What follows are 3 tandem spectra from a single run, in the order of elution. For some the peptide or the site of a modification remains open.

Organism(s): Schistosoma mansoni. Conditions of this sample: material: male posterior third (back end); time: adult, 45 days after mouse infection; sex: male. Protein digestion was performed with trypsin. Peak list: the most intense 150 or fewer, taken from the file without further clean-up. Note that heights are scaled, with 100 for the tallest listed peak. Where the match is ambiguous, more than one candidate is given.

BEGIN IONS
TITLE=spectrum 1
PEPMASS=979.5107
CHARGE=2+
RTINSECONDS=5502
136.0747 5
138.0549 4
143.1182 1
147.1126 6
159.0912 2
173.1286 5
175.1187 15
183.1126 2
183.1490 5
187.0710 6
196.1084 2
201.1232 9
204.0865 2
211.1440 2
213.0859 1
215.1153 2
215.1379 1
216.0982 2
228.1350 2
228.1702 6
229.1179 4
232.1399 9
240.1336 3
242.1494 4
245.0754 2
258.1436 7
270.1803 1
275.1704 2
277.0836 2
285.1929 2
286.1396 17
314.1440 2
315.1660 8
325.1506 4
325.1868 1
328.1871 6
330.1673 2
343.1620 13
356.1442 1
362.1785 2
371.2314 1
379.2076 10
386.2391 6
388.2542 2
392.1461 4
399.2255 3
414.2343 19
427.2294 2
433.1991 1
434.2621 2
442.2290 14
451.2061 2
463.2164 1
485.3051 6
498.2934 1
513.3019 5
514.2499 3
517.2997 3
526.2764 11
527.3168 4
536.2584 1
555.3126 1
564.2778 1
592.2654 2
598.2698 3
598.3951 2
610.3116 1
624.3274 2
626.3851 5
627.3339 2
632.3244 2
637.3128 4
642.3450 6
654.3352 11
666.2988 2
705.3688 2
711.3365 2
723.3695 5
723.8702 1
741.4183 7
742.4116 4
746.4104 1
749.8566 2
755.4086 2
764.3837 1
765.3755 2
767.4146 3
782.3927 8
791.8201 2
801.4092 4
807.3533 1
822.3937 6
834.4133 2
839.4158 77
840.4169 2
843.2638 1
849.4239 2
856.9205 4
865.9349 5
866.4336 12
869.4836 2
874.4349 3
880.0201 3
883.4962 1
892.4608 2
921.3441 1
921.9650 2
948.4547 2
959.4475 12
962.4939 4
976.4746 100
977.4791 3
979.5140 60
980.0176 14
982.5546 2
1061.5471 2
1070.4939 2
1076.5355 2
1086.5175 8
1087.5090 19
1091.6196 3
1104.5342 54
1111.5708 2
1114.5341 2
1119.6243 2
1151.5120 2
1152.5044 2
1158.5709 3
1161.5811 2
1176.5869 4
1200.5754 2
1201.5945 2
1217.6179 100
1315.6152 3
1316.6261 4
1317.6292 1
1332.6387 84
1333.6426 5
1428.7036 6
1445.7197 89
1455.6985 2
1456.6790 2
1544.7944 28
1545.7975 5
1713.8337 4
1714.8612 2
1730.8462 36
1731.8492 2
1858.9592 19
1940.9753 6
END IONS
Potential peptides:
#1 VKGEVLDLQHGQQFFGR	0.99
Modified residues: none
Elemental formula: C88H136N26O25
Precursor error: -5.2 ppm
Share of listed intensity explained: 79%
Annotated peaks:
* 175.1187 = y1 +R
* 232.1399 = y2 +G
* 379.2076 = y3 +F
* 526.2764 = y4 +F
* 654.3352 = y5 +Q
* 782.3927 = y6 +Q
* 839.4158 = y7 +G
* 976.4746 = y8 +H
* 1104.5342 = y9 +Q
* 1217.6179 = y10 +L
* 1332.6387 = y11 +D
* 1445.7197 = y12 +L
* 723.3695 = y12^2+
* 1544.7944 = y13 +V
* 1730.8462 = y15 +GE
* 865.9349 = y15^2+
* 1858.9592 = y16 +K
* 228.1702 = b2 +VK
* 285.1929 = b3 +G
* 414.2343 = b4 +E
* 513.3019 = b5 +V
* 626.3851 = b6 +L
* 741.4183 = b7 +D
* 982.5546 = b9 +LQ
* 1119.6243 = b10 +H
* 892.4608 = b16^2+
* 215.1153 = y2-17
* 362.1785 = y3-17
* 637.3128 = y5-17
* 822.3937 = y7-17
* 959.4475 = y8-17
* 1087.5090 = y9-17
* 1315.6152 = y11-17
* 1428.7036 = y12-17
* 764.3837 = y13-17^2+
* 1713.8337 = y15-17
* 856.9205 = y15-18^2+
* 211.1440 = b2-17
* 386.2391 = a4
* 485.3051 = a5
* 598.3951 = a6
* 1091.6196 = a10
* 979.5140 = p^2+
* 187.0710 = internal-GE
* 201.1232 = internal-EV-28
* 229.1179 = internal-EV
* 242.1494 = internal-LQ
* 286.1396 = internal-GEV
* 314.1440 = internal-GQQ
* 315.1660 = internal-KGE
* 328.1871 = internal-VLD
* 399.2255 = internal-GEVL
* 451.2061 = internal-QHGQ
* 723.8702 = y12^2+ M+1
* 840.4169 = y7 M+1
* 977.4791 = y8 M+1
* 980.0176 = p^2+ M+1
* 1316.6261 = y11-17 M+1
* 1317.6292 = y11-17 M+2
* 1333.6426 = y11 M+1
* 1545.7975 = y13 M+1
* 1731.8492 = y15 M+1

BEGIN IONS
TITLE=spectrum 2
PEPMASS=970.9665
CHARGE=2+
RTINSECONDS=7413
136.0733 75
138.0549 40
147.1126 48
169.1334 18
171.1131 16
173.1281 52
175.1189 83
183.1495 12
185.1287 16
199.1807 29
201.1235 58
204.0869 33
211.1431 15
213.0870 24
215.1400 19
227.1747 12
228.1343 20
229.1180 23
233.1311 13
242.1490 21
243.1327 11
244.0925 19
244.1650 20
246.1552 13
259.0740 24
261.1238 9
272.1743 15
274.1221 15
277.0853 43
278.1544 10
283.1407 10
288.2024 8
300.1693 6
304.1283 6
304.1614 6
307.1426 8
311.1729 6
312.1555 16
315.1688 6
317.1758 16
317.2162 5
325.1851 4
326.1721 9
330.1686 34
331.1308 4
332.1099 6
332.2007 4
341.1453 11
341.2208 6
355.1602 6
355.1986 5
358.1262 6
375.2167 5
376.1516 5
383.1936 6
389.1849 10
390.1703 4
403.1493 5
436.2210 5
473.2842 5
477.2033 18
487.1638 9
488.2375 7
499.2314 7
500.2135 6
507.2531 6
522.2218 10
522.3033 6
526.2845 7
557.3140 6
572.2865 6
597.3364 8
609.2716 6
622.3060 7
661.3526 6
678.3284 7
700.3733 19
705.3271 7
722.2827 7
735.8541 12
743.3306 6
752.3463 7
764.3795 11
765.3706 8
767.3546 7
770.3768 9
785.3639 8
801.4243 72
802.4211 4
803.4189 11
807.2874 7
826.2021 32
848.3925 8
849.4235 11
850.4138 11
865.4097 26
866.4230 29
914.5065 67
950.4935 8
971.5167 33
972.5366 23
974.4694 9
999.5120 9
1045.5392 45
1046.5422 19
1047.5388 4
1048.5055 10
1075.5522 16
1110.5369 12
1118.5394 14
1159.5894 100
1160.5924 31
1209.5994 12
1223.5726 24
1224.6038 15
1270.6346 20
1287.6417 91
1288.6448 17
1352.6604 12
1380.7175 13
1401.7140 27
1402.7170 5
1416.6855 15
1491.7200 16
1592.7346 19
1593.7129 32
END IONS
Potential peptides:
#1 TVEM(+15.99)LQNM(+15.99)ITSGMNIAR	0.75
#2 TVEM(+15.99)LQNMITSGM(+15.99)NIAR	0.25
Taxon: Schistosoma mansoni
Annotated peaks, taking the likeliest candidate:
* 175.1189 = y1 +R
* 246.1552 = y2 +A
* 473.2842 = y4 +NI
* 661.3526 = y6 +GM
* 849.4235 = y8 +TS
* 1223.5726 = y11 +NM(+15.99)I
* 201.1235 = b2 +TV
* 330.1686 = b3 +E
* 477.2033 = b4 +M(+15.99)
* 1045.5392 = y10-64
* 1159.5894 = y11-64
* 1287.6417 = y12-64
* 312.1555 = b3-18
* 526.2845 = b5-64
* 173.1281 = a2
* 1046.5422 = y10-64 M+1
* 1047.5388 = y10-64 M+2
* 1160.5924 = y11-64 M+1
* 1288.6448 = y12-64 M+1

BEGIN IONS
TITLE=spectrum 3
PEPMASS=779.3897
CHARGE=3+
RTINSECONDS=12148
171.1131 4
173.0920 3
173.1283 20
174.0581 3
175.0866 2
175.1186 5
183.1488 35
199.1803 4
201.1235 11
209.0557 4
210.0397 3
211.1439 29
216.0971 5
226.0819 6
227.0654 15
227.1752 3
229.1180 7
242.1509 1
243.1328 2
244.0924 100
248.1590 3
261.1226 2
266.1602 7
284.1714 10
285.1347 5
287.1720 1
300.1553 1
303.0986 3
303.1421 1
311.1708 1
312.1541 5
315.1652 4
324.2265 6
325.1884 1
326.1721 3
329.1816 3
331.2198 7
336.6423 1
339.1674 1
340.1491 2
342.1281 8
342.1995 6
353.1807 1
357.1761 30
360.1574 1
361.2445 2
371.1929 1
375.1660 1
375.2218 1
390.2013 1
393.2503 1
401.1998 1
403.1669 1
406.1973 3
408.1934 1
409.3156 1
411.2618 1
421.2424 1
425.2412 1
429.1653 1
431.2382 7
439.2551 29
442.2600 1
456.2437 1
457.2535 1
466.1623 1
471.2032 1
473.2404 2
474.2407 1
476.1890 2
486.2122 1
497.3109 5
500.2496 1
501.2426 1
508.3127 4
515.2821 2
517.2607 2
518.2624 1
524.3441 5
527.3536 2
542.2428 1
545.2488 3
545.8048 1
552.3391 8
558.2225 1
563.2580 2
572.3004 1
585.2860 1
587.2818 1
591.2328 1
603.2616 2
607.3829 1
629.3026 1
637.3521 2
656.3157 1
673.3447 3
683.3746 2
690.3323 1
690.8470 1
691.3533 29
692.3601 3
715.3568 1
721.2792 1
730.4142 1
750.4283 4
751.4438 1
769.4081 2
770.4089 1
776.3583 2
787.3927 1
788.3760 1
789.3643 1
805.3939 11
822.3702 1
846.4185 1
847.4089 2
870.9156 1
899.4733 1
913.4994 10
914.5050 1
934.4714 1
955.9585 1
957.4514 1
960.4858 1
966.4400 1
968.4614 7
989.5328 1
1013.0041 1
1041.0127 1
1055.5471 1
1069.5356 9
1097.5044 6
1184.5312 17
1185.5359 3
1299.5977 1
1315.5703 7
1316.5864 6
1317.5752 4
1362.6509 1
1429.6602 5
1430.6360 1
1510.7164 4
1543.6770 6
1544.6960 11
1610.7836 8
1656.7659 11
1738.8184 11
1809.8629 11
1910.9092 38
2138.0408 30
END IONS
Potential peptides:
#1 DQIIPIIDLMSEYNPYFHK	0.99
Modified residues: none
Elemental formula: C109H162N24O31S
Precursor error: -3.7 ppm
Share of listed intensity explained: 45%
Taxon: Schistosoma mansoni
Annotated peaks:
* 284.1714 = y2 +HK
* 431.2382 = y3 +F
* 691.3533 = y5 +PY
* 805.3939 = y6 +N
* 968.4614 = y7 +Y
* 1097.5044 = y8 +E
* 1184.5312 = y9 +S
* 1315.5703 = y10 +M
* 1543.6770 = y12 +DL
* 1656.7659 = y13 +I
* 244.0924 = b2 +DQ
* 357.1761 = b3 +I
* 266.1602 = y2-18
* 788.3760 = y6-17
* 226.0819 = b2-18
* 227.0654 = b2-17
* 339.1674 = b3-18
* 340.1491 = b3-17
* 216.0971 = a2
* 329.1816 = a3
* 324.2265 = internal-IIP
* 342.1995 = internal-IID
* 360.1574 = internal-DLM
* 375.1660 = internal-YNP
* 408.1934 = internal-PYF
* 439.2551 = internal-PIID
* 473.2404 = internal-IDLM
* 545.2488 = internal-PYFH
* 552.3391 = internal-PIIDL
* 683.3746 = internal-PIIDLM
* 474.2407 = internal-IDLM M+1
* 692.3601 = y5 M+1
* 1185.5359 = y9 M+1